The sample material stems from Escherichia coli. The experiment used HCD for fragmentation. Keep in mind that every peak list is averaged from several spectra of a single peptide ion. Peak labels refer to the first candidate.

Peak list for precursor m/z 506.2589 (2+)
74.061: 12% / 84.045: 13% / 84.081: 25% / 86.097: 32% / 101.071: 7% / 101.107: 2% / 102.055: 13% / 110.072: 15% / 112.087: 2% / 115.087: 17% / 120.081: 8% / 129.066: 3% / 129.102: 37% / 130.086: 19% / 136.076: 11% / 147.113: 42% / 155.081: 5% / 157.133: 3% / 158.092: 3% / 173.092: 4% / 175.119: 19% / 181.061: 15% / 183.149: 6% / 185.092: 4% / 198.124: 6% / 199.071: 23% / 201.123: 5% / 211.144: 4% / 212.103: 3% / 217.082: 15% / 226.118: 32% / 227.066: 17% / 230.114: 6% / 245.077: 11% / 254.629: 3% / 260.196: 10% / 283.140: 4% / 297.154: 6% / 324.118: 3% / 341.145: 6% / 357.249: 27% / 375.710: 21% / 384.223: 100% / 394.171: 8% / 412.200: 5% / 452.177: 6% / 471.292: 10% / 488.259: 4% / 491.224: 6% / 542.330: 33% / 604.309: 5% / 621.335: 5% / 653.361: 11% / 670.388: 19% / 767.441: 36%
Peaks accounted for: imm(E-H2O) (84.05), imm(K-NH3) (84.08), imm(L/I) (86.10), imm(Q) (101.07), imm(K) (101.11), a1 (102.06), y1-H2O (129.10), y1-NH3 (130.09), y1 (147.11), int PL-CO (183.15), int PQ-CO (198.12), int PL (211.14), int NP (212.10), a2 (217.08), int PQ (226.12), b2-H2O (227.07), b2 (245.08), y2 (260.20), int ANP (283.14), int PQA (297.15), b3-H2O (324.12), int DPQ (341.15), y3 (357.25), y7-NH3++ (375.71), y7++ (384.22), b4-H2O (452.18), y4 (471.29), y5 (542.33), int PQANPL (621.34), y6-NH3 (653.36), y6 (670.39), y7 (767.44)
Candidates:
1. EDPQANPLK (99%)
Modified residues: none
Elemental formula: C43H70N12O16
Theoretical neutral mass: 1010.5033 Da
Bond coverage: 7 of 8